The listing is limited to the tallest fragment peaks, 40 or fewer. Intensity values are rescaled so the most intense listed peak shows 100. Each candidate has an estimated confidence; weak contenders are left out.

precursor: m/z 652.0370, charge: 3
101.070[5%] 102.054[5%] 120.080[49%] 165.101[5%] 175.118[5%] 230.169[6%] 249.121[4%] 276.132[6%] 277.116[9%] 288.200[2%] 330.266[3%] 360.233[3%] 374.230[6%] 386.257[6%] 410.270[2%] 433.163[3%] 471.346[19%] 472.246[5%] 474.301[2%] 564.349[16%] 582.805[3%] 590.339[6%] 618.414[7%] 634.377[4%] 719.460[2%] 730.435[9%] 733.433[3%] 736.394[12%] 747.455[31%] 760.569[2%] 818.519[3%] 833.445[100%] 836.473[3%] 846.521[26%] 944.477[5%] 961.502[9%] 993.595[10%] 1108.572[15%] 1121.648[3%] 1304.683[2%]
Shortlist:
1) LK[TMT6plex]FEVFQPGDYIIR (prob. 0.99)
Mods: a TMT 6/10/11-plex tag on K2
Elemental formula: C91[13C]4H145N20[15N]O23
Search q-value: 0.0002
Organism: Mus musculus
Precursor neutral mass: 1953.089 Da
Explained peaks:
- 175.118: y1
- 288.200: y2
- 564.349: y4
- 736.394: y6
- 833.445: y7
- 961.502: y8
- 1108.572: y9
- 471.346: b2
- 618.414: b3
- 747.455: b4
- 374.230: b4²⁺
- 846.521: b5
- 993.595: b6
- 1121.648: b7
- 944.477: y8-NH3
- 472.246: y8-H2O²⁺
- 730.435: b4-NH3
- 719.460: a4
- 249.121: int FE-CO
- 276.132: int FQ
- 277.116: int FE
- 101.070: Q immonium
- 102.054: E immonium
- 120.080: F immonium
- 230.169: intact tag

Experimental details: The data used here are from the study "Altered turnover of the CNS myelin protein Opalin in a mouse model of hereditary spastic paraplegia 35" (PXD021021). The sample was sourced from Mus musculus. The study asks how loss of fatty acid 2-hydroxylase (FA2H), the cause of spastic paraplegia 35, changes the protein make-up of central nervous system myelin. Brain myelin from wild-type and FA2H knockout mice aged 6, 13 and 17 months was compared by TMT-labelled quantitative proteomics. The sample: material: brain myelin; mixed conditions: wild type and FA2H knockout at 6, 13 and 17 months. Proteins were subjected to digestion with trypsin. The mass spectrometer used for acquisition was LTQ Orbitrap Velos. Multiply charged fragments may be listed at their singly charged m/z, since the data were charge-deconvoluted.